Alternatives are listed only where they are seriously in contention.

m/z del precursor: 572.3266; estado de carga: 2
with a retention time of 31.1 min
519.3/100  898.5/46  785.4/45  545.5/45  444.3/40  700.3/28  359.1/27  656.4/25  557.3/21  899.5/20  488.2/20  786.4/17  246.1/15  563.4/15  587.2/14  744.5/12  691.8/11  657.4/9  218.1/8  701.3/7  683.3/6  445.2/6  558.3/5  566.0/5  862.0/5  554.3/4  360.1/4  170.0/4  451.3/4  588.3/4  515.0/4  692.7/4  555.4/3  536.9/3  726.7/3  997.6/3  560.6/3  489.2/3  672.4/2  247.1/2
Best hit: NMLEVIPTVK
Posterior probability: 99%
Other contenders: none
Theoretical neutral mass: 1142.6369 Da; Mass error: +1.5 ppm; Bond coverage: 6 of 9; Residues whose order the peaks leave open: N1-M2, P7-V9
Annotation:
a2 218.1
b2 or y2 246.1
b3 359.1
b3+i 360.1
y4 444.3
y4+i 445.2
b4 488.2
b4+i 489.2
y5 557.3
y5+i 558.3
prec-H2O^2 563.4
b5 587.2
b5+i 588.3
y6 656.4
y6+i 657.4
a6 672.4
b6-NH3 683.3
b6 700.3
b6+i 701.3
y7 785.4
y7+i 786.4
y8 898.5
y8+i 899.5
b9 997.6

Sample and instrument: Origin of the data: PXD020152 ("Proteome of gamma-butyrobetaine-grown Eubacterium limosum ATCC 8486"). Source organism: Eubacterium limosum. Protein cleavage by trypsin. Instrument of acquisition: Orbitrap Fusion. Low-resolution MS/MS; allow 0.5 m/z on fragment masses.